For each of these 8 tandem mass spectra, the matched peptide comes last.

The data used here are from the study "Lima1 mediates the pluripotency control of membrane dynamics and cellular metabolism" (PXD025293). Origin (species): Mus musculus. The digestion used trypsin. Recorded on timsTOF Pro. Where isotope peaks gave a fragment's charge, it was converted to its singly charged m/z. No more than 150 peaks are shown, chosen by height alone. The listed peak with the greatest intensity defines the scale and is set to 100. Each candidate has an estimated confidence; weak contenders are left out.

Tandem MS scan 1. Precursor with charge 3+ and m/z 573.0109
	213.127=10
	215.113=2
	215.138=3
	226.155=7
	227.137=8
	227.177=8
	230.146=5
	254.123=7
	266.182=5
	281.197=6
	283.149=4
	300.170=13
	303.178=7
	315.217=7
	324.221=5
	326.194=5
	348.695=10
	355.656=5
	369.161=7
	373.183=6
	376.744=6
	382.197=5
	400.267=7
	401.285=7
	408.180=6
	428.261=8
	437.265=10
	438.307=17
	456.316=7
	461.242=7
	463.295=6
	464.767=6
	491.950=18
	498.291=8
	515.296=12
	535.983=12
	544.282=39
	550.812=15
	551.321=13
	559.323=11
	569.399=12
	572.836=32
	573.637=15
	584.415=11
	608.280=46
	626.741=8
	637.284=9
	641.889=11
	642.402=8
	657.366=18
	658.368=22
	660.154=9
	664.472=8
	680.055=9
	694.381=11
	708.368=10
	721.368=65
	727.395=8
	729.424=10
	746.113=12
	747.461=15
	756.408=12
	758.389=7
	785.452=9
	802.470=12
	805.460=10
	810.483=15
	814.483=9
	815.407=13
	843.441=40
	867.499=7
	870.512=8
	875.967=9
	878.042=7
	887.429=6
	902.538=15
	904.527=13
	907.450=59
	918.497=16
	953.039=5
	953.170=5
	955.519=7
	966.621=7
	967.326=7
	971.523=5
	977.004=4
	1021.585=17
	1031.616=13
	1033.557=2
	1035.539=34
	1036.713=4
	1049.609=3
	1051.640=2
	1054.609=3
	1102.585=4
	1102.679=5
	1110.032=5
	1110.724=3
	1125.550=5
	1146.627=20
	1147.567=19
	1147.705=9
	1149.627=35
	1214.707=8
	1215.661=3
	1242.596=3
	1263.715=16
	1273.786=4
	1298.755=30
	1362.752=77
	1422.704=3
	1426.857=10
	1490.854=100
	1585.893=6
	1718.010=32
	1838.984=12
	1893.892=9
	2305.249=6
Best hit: LLKTILKWLM[Oxidation]ASAGR
Posterior probability: 99%
Next best: nothing close
PTMs: oxidation on M10; Formula: C79H137N21O19S; Monoisotopic mass: 1716.0120 Da; Share of listed intensity explained: 41%; Stretches of unproven order: A11-S12, A13-R15
Identified fragments:
215.113 → y2-17
227.177 → b2
303.178 → y3
373.183 → y4-17
438.307 → b4-18
456.316 → b4
461.242 → y5
544.282 → y6-64
569.399 → b5
608.280 → y6
657.366 → y7-64
664.472 → b6-18
721.368 → y7
802.470 → y14^2+
843.441 → y8-64
907.450 → y8
1035.539 → y9
1298.755 → y12-64
1362.752 → y12
1426.857 → y13-64
1490.854 → y13
1585.893 → y14-18

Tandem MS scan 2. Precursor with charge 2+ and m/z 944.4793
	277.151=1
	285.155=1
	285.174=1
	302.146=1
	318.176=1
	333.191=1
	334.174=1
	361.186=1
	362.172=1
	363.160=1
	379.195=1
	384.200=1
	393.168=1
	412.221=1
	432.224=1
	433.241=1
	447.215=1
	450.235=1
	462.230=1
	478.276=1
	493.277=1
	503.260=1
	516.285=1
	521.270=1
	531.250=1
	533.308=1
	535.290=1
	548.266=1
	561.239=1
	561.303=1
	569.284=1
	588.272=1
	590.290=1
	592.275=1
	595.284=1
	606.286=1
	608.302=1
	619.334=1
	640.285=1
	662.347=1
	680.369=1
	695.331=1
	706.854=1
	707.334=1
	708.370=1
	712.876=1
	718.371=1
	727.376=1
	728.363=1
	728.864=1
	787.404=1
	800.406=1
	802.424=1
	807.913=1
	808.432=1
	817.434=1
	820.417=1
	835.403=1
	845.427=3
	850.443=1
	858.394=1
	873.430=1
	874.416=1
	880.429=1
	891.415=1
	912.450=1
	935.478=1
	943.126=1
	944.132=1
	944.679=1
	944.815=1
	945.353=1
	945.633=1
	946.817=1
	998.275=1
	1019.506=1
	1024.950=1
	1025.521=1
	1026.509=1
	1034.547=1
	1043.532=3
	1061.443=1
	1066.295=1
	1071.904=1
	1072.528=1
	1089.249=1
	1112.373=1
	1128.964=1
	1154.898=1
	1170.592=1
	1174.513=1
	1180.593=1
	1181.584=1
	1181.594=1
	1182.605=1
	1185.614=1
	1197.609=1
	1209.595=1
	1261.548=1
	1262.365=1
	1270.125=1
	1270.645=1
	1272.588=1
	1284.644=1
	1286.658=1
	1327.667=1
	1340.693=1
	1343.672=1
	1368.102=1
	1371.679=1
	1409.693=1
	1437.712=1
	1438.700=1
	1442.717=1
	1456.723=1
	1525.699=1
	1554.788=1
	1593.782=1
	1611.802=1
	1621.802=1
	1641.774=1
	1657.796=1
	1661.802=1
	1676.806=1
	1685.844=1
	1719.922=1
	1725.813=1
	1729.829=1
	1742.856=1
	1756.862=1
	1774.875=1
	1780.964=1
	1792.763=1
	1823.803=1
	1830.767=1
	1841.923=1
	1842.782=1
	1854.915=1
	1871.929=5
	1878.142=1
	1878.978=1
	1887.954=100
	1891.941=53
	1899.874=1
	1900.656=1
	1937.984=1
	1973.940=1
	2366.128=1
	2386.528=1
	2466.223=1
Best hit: LYGVQFHPEVGLTENGK
Posterior probability: 90%
Next best: nothing close
PTMs: none; Formula: C86H130N22O26; Monoisotopic mass: 1886.9527 Da; Share of listed intensity explained: 59%; Stretches of unproven order: P8-E9, G11-L12, N15-K17
Identified fragments:
277.151 → b2
318.176 → y3
334.174 → b3
433.241 → b4
447.215 → y4
533.308 → a5
548.266 → y5
561.303 → b5
680.369 → a6
708.370 → b6
718.371 → y7
728.363 → y13^2+
728.864 → y13^2+ 13C
800.406 → y8-17
817.434 → y8
845.427 → b7
935.478 → parent-18^2+
1025.521 → y10-18
1026.509 → y10-17
1043.532 → y10
1170.592 → b10
1180.593 → y11
1181.594 → y11 13C
1182.605 → y11 13C2
1209.595 → b11-18
1327.667 → y12
1340.693 → b12
1437.712 → y13-18
1438.700 → y13-17
1554.788 → y14
1593.782 → y15-18
1611.802 → y15
1756.862 → y16-18
1774.875 → y16
1887.954 → parent

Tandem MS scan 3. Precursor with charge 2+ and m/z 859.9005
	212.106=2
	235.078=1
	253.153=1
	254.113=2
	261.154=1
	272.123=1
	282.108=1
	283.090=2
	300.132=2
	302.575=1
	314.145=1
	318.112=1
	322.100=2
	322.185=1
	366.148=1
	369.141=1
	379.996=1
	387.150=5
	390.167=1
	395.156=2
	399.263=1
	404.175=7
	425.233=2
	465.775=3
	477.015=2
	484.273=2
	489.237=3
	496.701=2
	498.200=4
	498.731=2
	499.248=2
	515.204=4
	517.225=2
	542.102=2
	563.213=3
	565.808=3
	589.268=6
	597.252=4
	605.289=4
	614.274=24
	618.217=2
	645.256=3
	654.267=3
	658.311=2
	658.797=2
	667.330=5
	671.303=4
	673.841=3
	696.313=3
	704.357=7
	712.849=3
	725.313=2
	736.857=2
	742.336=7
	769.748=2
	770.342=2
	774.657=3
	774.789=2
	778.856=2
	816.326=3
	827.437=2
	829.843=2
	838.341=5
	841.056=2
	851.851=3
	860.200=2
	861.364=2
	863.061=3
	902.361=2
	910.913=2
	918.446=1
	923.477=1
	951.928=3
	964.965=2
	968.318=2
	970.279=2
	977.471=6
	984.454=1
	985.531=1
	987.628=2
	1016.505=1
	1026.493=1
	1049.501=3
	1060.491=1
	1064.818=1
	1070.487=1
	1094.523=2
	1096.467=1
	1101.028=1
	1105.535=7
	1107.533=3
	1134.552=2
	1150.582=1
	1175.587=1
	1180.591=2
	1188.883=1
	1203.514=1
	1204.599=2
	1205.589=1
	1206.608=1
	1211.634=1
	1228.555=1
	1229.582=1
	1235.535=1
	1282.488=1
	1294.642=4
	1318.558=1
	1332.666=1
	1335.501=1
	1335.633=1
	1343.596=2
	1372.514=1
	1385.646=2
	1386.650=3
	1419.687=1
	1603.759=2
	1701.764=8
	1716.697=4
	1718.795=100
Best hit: DPSSQVGAC[Carbamidomethyl]IVNTENK
Posterior probability: 99%
Next best: nothing close
PTMs: carbamidomethylation on C9; Formula: C69H115N21O28S; Monoisotopic mass: 1717.7941 Da; Share of listed intensity explained: 51%; Stretches of unproven order: P2-S3, T13-E14, N15-K16
Identified fragments:
261.154 → y2
272.123 → a3
282.108 → b3-18
369.141 → b4-18
387.150 → b4
489.237 → y8^2+
499.248 → internal PSSQV
515.204 → b5
597.252 → b6-17
605.289 → y5
614.274 → b6
654.267 → b7-17
658.311 → y12-17^2+
671.303 → b7
704.357 → y6
725.313 → b8-17
742.336 → b8
902.361 → b9
977.471 → y8
1105.535 → y10
1204.599 → y11
1228.555 → b12
1332.666 → y12
1419.687 → y13
1603.759 → y15
1718.795 → parent

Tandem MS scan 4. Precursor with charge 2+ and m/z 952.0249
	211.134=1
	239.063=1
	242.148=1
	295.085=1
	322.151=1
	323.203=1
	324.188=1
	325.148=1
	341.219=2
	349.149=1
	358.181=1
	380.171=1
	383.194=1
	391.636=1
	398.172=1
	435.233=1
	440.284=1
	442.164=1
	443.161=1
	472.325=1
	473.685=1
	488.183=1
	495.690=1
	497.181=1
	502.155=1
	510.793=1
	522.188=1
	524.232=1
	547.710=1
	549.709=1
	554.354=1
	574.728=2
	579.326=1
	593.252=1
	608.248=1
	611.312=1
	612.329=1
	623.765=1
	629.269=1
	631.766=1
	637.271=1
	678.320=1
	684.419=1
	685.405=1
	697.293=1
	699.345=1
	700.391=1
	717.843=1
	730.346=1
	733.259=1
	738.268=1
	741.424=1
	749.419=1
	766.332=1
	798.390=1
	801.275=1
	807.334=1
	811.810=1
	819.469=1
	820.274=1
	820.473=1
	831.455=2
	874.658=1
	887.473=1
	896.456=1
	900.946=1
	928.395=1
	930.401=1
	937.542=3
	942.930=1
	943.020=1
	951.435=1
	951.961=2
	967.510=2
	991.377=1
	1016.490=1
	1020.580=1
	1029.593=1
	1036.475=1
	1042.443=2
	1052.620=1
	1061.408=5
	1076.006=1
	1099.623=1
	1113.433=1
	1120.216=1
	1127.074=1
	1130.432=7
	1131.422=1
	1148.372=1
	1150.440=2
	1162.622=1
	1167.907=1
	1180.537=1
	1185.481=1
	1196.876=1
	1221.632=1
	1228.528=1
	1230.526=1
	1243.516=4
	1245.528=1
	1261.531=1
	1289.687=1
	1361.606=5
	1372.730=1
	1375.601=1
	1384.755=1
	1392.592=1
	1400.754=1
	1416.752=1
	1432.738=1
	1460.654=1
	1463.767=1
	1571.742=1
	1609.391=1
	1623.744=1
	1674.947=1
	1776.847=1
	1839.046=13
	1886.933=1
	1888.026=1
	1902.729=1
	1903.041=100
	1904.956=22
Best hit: LQVVLEHM[Oxidation]PVGPDAILR
Posterior probability: 90%
Next best: nothing close
PTMs: oxidation on M8; Formula: C85H143N23O24S; Monoisotopic mass: 1902.0397 Da; Share of listed intensity explained: 50%; Stretches of unproven order: L1-Q2, L5-E6, P9-V10, G11-D13, A14-R17
Identified fragments:
242.148 → b2
323.203 → b3-18
324.188 → b3-17
341.219 → b3
440.284 → b4
472.325 → y4
741.424 → y7
819.469 → b7
831.455 → y15^2+
937.542 → y9
943.020 → parent-18^2+
1020.580 → y10-64
1162.622 → b10
1221.632 → y11
1463.767 → y13
1903.041 → parent

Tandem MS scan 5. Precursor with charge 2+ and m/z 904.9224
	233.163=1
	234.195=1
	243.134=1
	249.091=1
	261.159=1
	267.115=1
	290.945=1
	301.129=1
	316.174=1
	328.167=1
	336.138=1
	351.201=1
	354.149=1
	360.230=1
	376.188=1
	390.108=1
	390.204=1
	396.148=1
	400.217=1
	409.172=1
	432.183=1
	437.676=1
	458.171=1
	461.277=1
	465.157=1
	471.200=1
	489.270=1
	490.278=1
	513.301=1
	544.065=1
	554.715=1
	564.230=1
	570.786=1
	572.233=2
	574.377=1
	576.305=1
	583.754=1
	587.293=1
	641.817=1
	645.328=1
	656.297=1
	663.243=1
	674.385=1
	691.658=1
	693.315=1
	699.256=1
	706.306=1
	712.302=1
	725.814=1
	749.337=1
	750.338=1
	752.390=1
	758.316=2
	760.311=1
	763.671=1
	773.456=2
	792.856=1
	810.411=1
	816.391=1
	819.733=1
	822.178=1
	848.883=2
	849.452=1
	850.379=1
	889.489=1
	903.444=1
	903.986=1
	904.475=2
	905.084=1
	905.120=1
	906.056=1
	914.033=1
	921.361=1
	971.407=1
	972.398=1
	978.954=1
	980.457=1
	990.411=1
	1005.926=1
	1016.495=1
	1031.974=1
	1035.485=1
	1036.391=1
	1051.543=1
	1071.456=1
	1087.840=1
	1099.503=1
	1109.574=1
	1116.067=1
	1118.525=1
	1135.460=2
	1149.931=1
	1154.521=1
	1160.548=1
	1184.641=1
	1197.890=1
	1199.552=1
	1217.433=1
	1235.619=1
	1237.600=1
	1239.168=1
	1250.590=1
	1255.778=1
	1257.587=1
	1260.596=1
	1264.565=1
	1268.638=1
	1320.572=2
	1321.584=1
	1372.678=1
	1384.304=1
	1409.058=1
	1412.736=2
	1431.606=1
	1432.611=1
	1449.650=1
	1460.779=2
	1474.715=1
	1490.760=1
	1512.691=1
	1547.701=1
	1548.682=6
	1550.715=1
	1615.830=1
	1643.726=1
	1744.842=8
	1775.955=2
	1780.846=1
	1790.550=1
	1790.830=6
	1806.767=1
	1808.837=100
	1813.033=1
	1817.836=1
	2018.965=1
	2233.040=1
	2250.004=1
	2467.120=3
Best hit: IFVEGKVDYGEYM[Oxidation]DK
Posterior probability: 90%
Next best: nothing close
PTMs: oxidation on M13; Formula: C82H121N17O27S; Monoisotopic mass: 1807.8339 Da; Share of listed intensity explained: 61%; Stretches of unproven order: I1-F2, G5-K6, G10-E11, D14-K15
Identified fragments:
233.163 → a2
261.159 → b2
360.230 → b3
409.172 → y3
461.277 → a4
489.270 → b4
572.233 → y4
674.385 → b6
773.456 → b7
921.361 → y7
1036.391 → y8
1051.543 → b9
1071.456 → y9-64
1135.460 → y9
1199.552 → y10-64
1237.600 → b11
1320.572 → y11
1321.584 → y11 13C
1431.606 → y12-18
1547.701 → b13
1548.682 → y13
1808.837 → parent

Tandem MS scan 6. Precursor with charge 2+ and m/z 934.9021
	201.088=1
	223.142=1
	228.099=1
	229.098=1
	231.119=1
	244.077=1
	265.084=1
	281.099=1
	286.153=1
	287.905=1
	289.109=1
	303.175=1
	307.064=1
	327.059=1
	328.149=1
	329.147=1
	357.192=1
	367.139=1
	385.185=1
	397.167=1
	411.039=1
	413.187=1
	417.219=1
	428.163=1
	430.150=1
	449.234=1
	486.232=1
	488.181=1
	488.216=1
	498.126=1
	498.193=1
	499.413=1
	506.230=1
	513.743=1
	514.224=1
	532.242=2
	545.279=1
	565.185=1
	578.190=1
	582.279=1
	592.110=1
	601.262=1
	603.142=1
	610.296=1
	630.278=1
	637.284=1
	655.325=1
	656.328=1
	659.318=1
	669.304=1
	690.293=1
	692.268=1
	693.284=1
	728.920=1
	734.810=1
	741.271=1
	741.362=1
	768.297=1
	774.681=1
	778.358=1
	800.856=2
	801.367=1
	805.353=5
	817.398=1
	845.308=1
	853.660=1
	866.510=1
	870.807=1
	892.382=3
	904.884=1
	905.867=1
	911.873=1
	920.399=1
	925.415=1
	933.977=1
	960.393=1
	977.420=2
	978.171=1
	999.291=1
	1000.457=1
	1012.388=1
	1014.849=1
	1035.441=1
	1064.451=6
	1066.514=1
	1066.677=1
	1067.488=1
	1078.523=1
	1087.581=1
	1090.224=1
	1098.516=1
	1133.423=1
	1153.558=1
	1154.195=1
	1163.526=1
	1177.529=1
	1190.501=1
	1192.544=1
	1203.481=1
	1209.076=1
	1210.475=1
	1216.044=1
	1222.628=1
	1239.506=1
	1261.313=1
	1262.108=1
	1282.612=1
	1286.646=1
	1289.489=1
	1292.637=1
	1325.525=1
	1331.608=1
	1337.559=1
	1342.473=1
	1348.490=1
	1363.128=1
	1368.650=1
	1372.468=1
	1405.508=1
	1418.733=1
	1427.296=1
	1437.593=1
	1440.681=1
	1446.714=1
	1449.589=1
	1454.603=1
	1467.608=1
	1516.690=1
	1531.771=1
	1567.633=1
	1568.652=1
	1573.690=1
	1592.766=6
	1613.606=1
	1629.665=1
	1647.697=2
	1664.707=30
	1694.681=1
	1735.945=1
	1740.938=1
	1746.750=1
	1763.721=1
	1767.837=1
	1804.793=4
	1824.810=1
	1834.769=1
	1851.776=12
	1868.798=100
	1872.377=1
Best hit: GFPTEC[Carbamidomethyl]ISGNM[Oxidation]NQNQR
Posterior probability: 90%
Next best: nothing close
PTMs: carbamidomethylation on C6 and oxidation on M11; Formula: C74H117N25O28S2; Monoisotopic mass: 1867.7941 Da; Share of listed intensity explained: 70%; Stretches of unproven order: G1-F2, P3-E5, N10-M11
Identified fragments:
286.153 → y2-17
303.175 → y2
328.149 → internal PTE
385.185 → b4-18
417.219 → y3
488.181 → internal PTEC[Carbamidomethyl]
514.224 → b5-18
532.242 → b5
545.279 → y4
601.262 → internal PTEC[Carbamidomethyl]I
659.318 → y5
692.268 → b6
805.353 → b7
892.382 → b8
920.399 → y7
960.393 → y8-17
977.420 → y8
1000.457 → y9-64
1064.451 → y9
1177.529 → y10
1210.475 → b11
1337.559 → y11
1449.589 → y12-17
1664.707 → y14
1694.681 → b15
1868.798 → parent

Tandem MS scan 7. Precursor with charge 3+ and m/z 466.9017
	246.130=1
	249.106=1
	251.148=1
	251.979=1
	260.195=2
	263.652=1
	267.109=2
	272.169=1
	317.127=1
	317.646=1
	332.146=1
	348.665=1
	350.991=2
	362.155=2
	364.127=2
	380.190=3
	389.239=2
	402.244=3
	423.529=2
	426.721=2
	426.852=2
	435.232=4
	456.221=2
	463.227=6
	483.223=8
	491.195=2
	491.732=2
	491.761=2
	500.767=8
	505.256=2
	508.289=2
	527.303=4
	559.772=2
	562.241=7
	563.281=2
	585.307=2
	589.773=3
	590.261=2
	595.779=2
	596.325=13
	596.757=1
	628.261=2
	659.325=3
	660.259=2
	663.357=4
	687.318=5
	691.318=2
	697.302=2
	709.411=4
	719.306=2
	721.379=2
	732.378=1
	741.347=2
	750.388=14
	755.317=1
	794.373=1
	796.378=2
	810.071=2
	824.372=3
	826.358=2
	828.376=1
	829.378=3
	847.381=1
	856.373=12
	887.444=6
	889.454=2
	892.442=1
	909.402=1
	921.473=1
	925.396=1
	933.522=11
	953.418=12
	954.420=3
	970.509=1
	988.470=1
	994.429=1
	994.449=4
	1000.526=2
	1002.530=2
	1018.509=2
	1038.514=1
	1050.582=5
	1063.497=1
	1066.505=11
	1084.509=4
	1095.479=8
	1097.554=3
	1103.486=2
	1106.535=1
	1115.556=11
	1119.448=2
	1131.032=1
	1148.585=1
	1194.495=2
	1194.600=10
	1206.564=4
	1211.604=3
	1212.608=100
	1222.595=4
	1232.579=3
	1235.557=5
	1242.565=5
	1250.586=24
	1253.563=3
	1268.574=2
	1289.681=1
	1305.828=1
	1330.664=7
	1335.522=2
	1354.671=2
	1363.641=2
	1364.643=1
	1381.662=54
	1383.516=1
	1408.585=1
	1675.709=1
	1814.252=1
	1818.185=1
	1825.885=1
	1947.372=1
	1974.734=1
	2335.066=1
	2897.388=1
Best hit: WPDLHSHHELK
Posterior probability: 99%
Next best: nothing close
PTMs: none; Formula: C64H91N19O17; Monoisotopic mass: 1397.6840 Da; Share of listed intensity explained: 36%; Stretches of unproven order: L10-K11
Identified fragments:
260.195 → y2
263.652 → y4^2+
362.155 → internal HSH
380.190 → internal HEL
389.239 → y3
463.227 → internal PDLH
491.195 → internal SHHE
491.761 → y8-18^2+
500.767 → y8^2+
508.289 → y4-18
663.357 → y5
687.318 → internal PDLHSH
732.378 → y6-18
750.388 → y6
887.444 → y7
1000.526 → y8
1097.554 → y9-18
1115.556 → y9
1194.600 → y10-18
1212.608 → y10

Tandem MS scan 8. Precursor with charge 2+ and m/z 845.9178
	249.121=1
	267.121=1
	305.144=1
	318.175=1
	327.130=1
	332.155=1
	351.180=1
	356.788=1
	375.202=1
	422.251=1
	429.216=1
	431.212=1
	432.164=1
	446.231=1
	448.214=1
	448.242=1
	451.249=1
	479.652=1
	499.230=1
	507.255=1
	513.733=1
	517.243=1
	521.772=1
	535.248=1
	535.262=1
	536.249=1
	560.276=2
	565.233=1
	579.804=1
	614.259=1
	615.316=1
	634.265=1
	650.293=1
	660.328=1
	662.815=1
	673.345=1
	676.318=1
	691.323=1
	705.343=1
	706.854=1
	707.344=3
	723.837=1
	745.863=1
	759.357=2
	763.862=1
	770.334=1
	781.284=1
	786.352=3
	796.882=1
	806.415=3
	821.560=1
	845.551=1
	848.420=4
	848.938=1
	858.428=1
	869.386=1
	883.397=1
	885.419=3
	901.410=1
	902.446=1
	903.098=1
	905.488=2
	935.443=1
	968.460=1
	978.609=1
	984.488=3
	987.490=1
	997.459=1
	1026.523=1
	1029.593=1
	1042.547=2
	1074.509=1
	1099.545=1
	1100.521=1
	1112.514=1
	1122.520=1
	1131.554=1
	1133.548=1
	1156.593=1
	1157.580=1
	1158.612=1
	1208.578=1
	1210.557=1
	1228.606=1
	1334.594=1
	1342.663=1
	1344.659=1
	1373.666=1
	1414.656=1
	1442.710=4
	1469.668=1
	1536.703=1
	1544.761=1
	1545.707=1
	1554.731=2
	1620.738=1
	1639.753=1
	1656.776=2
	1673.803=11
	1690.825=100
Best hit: FTTNANHVVFNGAGNK
Posterior probability: 90%
Next best: nothing close
PTMs: none; Formula: C74H111N23O23; Monoisotopic mass: 1689.8223 Da; Share of listed intensity explained: 72%; Stretches of unproven order: F1-T2, T3-A5, G12-A13, G14-K16
Identified fragments:
249.121 → b2
318.175 → y3
446.231 → y5
507.255 → a5
517.243 → b5-18
521.772 → y10^2+
535.248 → b5
560.276 → y6
662.815 → y13-17^2+
707.344 → y7
763.862 → b15-18^2+
786.352 → b7
806.415 → y8
885.419 → b8
905.488 → y9
984.488 → b9
1042.547 → y10
1131.554 → b10
1156.593 → y11
1373.666 → b13
1442.710 → y14
1690.825 → parent